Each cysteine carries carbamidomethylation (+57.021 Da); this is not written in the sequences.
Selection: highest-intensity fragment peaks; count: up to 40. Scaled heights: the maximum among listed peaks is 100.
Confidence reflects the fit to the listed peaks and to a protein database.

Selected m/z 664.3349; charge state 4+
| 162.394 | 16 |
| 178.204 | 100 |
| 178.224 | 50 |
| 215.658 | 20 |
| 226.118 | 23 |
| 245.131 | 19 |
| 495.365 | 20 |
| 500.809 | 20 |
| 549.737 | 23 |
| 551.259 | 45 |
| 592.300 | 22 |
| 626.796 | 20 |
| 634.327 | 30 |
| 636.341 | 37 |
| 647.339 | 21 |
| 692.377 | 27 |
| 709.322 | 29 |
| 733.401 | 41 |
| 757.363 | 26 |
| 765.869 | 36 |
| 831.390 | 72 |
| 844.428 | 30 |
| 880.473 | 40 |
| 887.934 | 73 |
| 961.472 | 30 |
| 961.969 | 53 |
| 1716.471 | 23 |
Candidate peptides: {"FNKPFVFLMIEQNTKSPLFMGK plus a calcium ion in place of two protons (+37.947 Da), site not determined": "40%"}
Matched peaks:
- 692.377: y6
- 709.322: y12++
- 765.869: y13++
- 831.390: y14++
- 887.934: y15++
- 592.300: y15+++
- 961.472: y16++
- 634.327: b5
- 733.401: b6
- 880.473: b7
- 757.363: y13-NH3++
- 245.131: int(LM)
- 961.969: y16++ isotope

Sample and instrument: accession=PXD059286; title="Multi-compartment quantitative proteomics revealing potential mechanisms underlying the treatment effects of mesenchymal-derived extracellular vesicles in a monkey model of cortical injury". The sample comes from Macaca mulatta. Recorded for this sample: material: depleted plasma; health: cortical injury of primary motor cortex; time: 14 days after injury (before second infusion). The enzyme used for digestion was trypsin. Instrument and fragmentation method: Orbitrap Fusion Lumos, HCD.